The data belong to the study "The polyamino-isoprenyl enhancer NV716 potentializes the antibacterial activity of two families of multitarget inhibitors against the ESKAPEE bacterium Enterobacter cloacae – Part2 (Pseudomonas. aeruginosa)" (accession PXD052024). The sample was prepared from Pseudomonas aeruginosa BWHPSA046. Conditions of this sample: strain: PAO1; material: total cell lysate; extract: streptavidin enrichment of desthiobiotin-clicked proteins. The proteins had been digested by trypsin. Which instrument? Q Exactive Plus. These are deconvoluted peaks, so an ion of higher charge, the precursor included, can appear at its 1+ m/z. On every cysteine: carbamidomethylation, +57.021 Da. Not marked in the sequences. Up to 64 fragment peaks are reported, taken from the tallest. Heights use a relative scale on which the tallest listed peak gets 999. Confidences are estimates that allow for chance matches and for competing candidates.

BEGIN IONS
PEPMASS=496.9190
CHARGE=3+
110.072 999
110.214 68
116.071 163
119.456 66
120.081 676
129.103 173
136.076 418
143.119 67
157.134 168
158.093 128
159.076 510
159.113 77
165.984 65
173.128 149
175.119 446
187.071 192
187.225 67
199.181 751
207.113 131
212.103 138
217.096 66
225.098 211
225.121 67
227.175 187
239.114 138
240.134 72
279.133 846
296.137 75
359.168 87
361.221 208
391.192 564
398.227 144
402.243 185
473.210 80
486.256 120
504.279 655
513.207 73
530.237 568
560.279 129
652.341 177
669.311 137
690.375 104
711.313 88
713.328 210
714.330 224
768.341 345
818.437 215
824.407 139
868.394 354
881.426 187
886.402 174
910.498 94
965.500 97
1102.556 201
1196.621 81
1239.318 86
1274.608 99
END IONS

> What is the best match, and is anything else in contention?
DALSHFGASVLSER
Chance of being right: 0.99

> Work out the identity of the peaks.
110.07 [H immonium], 120.08 [F immonium], 158.09 [y1-NH3], 159.08 [a2], 175.12 [y1], 187.07 [b2], 225.10 [int SH], 391.19 [y3], 504.28 [y4], 690.38 [y6], 818.44 [y8], 868.39 [b9-H2O], 886.40 [b9], 965.50 [y9], 1102.56 [y10]